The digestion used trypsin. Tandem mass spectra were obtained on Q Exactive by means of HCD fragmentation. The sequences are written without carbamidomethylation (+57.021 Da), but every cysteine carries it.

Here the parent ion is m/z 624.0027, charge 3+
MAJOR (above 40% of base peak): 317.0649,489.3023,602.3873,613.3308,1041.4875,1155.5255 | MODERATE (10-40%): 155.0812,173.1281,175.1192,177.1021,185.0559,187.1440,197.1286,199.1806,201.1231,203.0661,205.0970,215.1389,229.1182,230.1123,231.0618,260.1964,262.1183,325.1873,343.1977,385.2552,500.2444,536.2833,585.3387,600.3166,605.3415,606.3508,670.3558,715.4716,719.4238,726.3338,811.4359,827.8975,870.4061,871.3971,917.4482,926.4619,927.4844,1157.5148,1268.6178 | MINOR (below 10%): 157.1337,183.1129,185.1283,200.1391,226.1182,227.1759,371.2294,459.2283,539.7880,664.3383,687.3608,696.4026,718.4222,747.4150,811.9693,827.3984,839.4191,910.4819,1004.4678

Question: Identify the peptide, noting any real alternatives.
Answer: DDLRLPTDDNLLTQIK (very high, 99%)

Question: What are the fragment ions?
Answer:
m/z 187.14: int. LT-28
m/z 197.13: int. LT-18
m/z 199.18: int. LL-28
m/z 201.12: int. DL-28
m/z 203.07: a2
m/z 215.14: int. LT
m/z 227.18: int. LL
m/z 229.12: int. DL
m/z 230.11: int. TQ
m/z 231.06: b2
m/z 260.20: y2
m/z 325.19: int. LTQ-18
m/z 343.20: int. LTQ
m/z 371.23: y3-17
m/z 489.30: y4
m/z 500.24: b4
m/z 585.34: a5
m/z 602.39: y5
m/z 613.33: b5
m/z 715.47: y6
m/z 811.44: b7
m/z 811.97: y14-17^2
m/z 926.46: b8
m/z 1041.49: b9
m/z 1155.53: b10
m/z 1268.62: b11

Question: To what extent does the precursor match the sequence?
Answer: Against the calculated m/z of 624.0021, the error is +1.0 ppm.

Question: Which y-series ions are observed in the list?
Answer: y2, y4, y5 and y6.